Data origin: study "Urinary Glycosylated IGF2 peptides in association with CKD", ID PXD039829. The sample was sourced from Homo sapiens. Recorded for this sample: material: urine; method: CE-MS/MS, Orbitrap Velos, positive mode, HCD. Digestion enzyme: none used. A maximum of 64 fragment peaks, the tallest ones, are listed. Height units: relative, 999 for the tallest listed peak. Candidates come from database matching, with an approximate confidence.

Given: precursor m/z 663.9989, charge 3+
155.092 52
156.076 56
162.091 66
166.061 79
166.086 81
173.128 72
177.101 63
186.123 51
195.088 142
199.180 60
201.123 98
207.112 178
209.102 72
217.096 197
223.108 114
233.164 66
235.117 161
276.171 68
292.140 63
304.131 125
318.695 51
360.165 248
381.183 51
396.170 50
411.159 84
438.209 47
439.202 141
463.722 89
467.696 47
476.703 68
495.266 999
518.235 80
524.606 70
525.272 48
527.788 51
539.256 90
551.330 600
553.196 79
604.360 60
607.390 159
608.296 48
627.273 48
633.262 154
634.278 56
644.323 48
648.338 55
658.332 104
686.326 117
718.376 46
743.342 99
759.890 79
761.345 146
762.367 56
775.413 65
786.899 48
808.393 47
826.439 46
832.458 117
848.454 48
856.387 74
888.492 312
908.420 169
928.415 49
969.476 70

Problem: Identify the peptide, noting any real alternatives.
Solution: FSSPHGKDLLFKDSAHGF
Posterior probability: 0.99

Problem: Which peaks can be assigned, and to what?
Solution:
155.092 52 unassigned
156.076 56 unassigned
162.091 66 unassigned
166.061 79 unassigned
166.086 81 y1
173.128 72 unassigned
177.101 63 unassigned
186.123 51 unassigned
195.088 142 unassigned
199.180 60 unassigned
201.123 98 unassigned
207.112 178 a2
209.102 72 unassigned
217.096 197 b2-H2O
223.108 114 y2
233.164 66 unassigned
235.117 161 unassigned
276.171 68 unassigned
292.140 63 int. PHG
304.131 125 b3-H2O
318.695 51 unassigned
360.165 248 y3
381.183 51 y7^2
396.170 50 unassigned
411.159 84 int. DSAH
438.209 47 int. HGKD
439.202 141 unassigned
463.722 89 unassigned
467.696 47 unassigned
476.703 68 unassigned
495.266 999 unassigned
518.235 80 y5
524.606 70 unassigned
525.272 48 unassigned
527.788 51 unassigned
539.256 90 unassigned
551.330 600 unassigned
553.196 79 unassigned
604.360 60 unassigned
607.390 159 unassigned
608.296 48 unassigned
627.273 48 unassigned
633.262 154 y6
634.278 56 unassigned
644.323 48 unassigned
648.338 55 unassigned
658.332 104 parent-NH3^3
686.326 117 unassigned
718.376 46 unassigned
743.342 99 y7-H2O
759.890 79 unassigned
761.345 146 y7
762.367 56 unassigned
775.413 65 unassigned
786.899 48 unassigned
808.393 47 unassigned
826.439 46 unassigned
832.458 117 unassigned
848.454 48 unassigned
856.387 74 b8
888.492 312 unassigned
908.420 169 y8
928.415 49 unassigned
969.476 70 b9

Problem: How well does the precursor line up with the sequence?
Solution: m/z (calc) = 663.9988; error = +0.2 ppm.

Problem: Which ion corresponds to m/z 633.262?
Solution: For m/z 633.262, the assignment is y6: the last 6 residues (DSAHGF), charge 1+.